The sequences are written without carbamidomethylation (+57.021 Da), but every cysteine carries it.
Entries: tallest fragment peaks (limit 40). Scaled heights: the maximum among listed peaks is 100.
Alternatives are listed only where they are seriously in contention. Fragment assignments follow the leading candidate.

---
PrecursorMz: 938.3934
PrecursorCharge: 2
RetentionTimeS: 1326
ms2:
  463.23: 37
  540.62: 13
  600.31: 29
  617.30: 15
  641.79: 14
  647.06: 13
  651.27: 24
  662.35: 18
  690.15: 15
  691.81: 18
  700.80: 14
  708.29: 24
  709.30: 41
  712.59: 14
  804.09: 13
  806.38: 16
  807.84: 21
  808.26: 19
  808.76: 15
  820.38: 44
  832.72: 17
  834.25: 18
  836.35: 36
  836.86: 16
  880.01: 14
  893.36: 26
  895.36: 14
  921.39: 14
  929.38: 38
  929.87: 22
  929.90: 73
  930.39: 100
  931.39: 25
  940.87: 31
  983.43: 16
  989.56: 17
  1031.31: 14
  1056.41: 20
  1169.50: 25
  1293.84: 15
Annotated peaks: y5 463.23, y7 651.27, y8 708.29, y9 836.35, y10 893.36, y11 1056.41, b8 600.31, b10 820.38, b11 983.43, b15 2+ 641.79, b19 2+ 807.84, precursor-H2O 2+ 929.38
Top hit: GR(me)GGGGSGGYYGQGGMSGGGW (prob. 35%)
Precursor neutral mass: 1874.772 Da

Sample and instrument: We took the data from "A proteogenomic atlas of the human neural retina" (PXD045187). Species sampled: Homo sapiens. The digesting enzyme was chymotrypsin. Instrument used: timsTOF Pro 2. Low-resolution MS/MS; allow 0.5 m/z on fragment masses.